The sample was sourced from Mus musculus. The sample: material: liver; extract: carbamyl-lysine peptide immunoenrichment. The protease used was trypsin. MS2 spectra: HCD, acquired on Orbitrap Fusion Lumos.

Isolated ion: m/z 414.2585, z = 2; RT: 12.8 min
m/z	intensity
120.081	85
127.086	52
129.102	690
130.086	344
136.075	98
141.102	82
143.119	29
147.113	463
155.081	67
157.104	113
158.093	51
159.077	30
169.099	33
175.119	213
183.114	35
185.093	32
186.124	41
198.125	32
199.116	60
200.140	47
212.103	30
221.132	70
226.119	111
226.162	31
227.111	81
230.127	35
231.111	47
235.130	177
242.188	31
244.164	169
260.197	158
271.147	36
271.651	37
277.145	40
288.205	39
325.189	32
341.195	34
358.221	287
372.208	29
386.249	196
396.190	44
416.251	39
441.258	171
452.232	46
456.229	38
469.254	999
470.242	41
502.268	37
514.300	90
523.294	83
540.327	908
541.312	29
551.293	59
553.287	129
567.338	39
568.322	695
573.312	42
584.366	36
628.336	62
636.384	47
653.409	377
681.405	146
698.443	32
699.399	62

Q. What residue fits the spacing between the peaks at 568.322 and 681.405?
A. The spacing of 113.083 matches leucine or isoleucine (L/I), whose residue mass is 113.084.

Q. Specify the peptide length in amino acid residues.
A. The peptide has 7 residues.

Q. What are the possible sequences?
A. RSPQVLK
Probability: 85%

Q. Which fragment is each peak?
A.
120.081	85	unknown
127.086	52	unknown
129.102	690	y1-H2O
130.086	344	y1-NH3
136.075	98	unknown
141.102	82	unknown
143.119	29	unknown
147.113	463	y1
155.081	67	unknown
157.104	113	unknown
158.093	51	unknown
159.077	30	unknown
169.099	33	unknown
175.119	213	unknown
183.114	35	unknown
185.093	32	int(SP)
186.124	41	unknown
198.125	32	int(PQ-CO)
199.116	60	unknown
200.140	47	unknown
212.103	30	unknown
221.132	70	unknown
226.119	111	int(PQ)
226.162	31	unknown
227.111	81	b2-NH3
230.127	35	unknown
231.111	47	unknown
235.130	177	b4(2+)
242.188	31	y2-H2O
244.164	169	y4(2+)
260.197	158	y2
271.147	36	unknown
271.651	37	unknown
277.145	40	unknown
288.205	39	unknown
325.189	32	int(PQV)
341.195	34	b3
358.221	287	unknown
372.208	29	unknown
386.249	196	unknown
396.190	44	unknown
416.251	39	unknown
441.258	171	a4
452.232	46	b4-NH3
456.229	38	unknown
469.254	999	b4
470.242	41	unknown
502.268	37	unknown
514.300	90	unknown
523.294	83	unknown
540.327	908	a5
541.312	29	unknown
551.293	59	b5-NH3
553.287	129	unknown
567.338	39	unknown
568.322	695	b5
573.312	42	unknown
584.366	36	y5
628.336	62	unknown
636.384	47	unknown
653.409	377	y6-H2O
681.405	146	b6
698.443	32	unknown
699.399	62	unknown

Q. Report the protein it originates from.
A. Peptidyl-tRNA hydrolase 2, mitochondrial (Ptrh2, Q8R2Y8), residues 102 to 108.

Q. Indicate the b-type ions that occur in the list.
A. b3, b4, b5 and b6.

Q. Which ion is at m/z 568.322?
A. The m/z 568.322 peak is b5, meaning the first 5 residues (RSPQV), charge 1+.